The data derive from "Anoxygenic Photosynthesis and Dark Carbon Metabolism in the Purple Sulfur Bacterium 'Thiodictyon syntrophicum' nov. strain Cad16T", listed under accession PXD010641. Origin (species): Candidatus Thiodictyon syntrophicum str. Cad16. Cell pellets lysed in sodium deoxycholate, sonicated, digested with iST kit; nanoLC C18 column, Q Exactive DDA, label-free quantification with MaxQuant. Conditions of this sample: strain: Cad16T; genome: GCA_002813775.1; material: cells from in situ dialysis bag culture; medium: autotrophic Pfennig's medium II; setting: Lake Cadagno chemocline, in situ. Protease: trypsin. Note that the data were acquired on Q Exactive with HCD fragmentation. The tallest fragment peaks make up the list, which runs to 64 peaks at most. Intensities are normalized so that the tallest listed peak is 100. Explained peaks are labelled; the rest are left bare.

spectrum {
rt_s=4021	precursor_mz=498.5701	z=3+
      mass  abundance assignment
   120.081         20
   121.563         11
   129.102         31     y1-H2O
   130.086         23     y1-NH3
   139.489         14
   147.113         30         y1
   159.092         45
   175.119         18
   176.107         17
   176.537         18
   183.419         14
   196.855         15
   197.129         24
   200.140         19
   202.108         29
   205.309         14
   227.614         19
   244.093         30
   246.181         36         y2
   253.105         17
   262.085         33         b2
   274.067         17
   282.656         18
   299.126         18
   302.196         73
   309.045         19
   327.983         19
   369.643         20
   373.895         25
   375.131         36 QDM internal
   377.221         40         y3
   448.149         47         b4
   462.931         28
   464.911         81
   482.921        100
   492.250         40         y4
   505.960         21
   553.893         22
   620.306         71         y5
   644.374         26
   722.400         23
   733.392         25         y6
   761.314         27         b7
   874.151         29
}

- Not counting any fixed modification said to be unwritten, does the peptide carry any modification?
  Yes (oxidation on M1).

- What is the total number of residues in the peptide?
  13 amino acid residues.

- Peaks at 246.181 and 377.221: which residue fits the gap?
  The two peaks differ by 131.040; this matches methionine (M), residue mass 131.040.

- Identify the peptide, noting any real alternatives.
  M(+15.99)NEGLAEIQDMVK - 99%

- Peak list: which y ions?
  y1, y2, y3, y4, y5 and y6.

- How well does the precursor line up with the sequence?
  The calculated m/z is 498.5707, so the error is -1.1 ppm.

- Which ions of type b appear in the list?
  b2, b4 and b7.

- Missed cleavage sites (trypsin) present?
  No missed sites.